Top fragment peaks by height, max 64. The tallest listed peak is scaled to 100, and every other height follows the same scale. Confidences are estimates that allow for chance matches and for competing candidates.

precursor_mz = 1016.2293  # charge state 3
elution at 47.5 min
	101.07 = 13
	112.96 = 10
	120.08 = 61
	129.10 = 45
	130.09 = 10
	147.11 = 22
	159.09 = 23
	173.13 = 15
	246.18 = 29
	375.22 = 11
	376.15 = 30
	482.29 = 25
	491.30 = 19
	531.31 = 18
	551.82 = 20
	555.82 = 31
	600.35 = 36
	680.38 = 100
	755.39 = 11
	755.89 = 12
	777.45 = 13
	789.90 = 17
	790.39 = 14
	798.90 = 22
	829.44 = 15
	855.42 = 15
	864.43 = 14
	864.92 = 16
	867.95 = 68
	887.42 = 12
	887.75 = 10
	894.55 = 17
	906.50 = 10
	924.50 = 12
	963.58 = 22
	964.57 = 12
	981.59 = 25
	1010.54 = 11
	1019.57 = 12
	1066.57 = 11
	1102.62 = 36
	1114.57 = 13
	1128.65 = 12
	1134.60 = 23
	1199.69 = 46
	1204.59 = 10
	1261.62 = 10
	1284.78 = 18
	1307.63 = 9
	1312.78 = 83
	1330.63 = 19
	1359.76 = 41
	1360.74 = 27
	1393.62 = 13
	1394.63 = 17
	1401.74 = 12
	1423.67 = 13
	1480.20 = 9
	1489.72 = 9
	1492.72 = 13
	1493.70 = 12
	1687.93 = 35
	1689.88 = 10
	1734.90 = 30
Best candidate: NLRLVNALSFALPYDPKDLEFVGVEVK, 0.99
Chemical formula: C142H224N34O40
Bond coverage: 14 of 26
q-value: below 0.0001
Protein's organism: Akkermansia muciniphila
Residues whose order the peaks leave open: N1-L8, P13-D15, P16-K17, F21-V22, G23-V24
Matched peaks: imm(F) (120.08), y1-H2O (129.10), y1-NH3 (130.09), y1 (147.11), y2 (246.18), y3 (375.22), internal PYD (376.15), b9-H2O++ (482.29), b9++ (491.30), y5 (531.31), b10-H2O++ (555.82), b11++ (600.35), y12++ (680.38), y7 (777.45), y15++ (867.95), b8 (894.55), y8 (906.50), y16++ (924.50), b9-H2O (963.58), b9 (981.59), parent-NH3+++ (1010.54), y9 (1019.57), b10 (1128.65), y10 (1134.60), b11 (1199.69), a12 (1284.78), b12 (1312.78), y12 (1359.76), b15 (1687.93), y15 (1734.90)

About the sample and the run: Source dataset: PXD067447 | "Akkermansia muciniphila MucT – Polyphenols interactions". Material from Akkermansia muciniphila ATCC BAA-835 was analysed. Protein cleavage by trypsin. How were the spectra acquired? On Orbitrap Exploris 480, using HCD.